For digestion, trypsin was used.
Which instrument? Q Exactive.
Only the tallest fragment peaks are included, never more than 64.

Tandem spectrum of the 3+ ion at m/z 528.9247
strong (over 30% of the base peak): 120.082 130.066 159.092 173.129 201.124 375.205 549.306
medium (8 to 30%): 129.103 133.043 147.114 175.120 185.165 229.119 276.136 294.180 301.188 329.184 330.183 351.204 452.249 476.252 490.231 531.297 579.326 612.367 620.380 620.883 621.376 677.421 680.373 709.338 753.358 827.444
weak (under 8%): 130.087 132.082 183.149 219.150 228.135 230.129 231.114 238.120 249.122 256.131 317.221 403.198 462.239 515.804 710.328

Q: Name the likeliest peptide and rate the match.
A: {"TVQFVDWC[Carbamidomethyl]PTGFK": "99%"}

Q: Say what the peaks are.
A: imm(F) (120.082); y1-H2O (129.103); y1-NH3 (130.087); imm(C(cam)) (133.043); y1 (147.114); imm(W) (159.092); a2 (173.129); b2 (201.124); int VQ (228.135); int PTG-H2O (238.120); int PTG (256.131); int QF (276.136); y2 (294.180); a3 (301.188); b3 (329.184); y3 (351.204); int VQF (375.205); int PTGF (403.198); y4 (452.249); b4 (476.252); int QFVD (490.231); y5-H2O (531.297); y5 (549.306); y6 (709.338)

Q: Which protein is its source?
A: Tubulin alpha-5 chain (TUBA5, B9DHQ0), residues 340 to 352; number of other genes with the same peptide: 1.

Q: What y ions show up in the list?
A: y1, y2, y3, y4, y5 and y6.